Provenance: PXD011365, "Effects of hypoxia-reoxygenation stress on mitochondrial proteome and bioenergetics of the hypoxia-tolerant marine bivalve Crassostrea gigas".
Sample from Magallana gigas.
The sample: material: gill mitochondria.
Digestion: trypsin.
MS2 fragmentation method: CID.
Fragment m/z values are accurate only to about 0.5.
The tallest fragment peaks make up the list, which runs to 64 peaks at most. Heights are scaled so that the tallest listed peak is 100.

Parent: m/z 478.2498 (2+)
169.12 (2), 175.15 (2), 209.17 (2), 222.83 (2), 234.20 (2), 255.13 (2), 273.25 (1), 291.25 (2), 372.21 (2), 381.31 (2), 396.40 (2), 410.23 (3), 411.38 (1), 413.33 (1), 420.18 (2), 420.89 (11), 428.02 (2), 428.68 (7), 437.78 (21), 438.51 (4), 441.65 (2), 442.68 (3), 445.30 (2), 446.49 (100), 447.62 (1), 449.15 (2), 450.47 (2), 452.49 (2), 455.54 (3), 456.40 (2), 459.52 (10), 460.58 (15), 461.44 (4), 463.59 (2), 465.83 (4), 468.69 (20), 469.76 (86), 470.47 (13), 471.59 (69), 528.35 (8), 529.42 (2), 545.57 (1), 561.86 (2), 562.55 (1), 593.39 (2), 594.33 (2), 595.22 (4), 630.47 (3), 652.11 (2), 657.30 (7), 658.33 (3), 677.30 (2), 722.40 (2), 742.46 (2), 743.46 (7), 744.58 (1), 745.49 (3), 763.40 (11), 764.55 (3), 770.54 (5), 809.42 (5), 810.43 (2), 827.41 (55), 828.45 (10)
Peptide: KGIEFM[Oxidation]SK
Match confidence: 0.99
Lower-ranked matches: none in contention
Calculated monoisotopic mass: 954.4845 Da; Error: +0.6 ppm; Matched intensity: 17%; Bond coverage: 4 of 7; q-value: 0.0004; Measured neutral mass: 954.485 Da; Residues the ladder does not order: F5-K8
Assigned peaks: y7 827.41, y7 isotope 828.45, y4 528.35, y5 657.30, y6 770.54, y5 isotope 658.33, b4-H2O 410.23, y4 isotope 529.42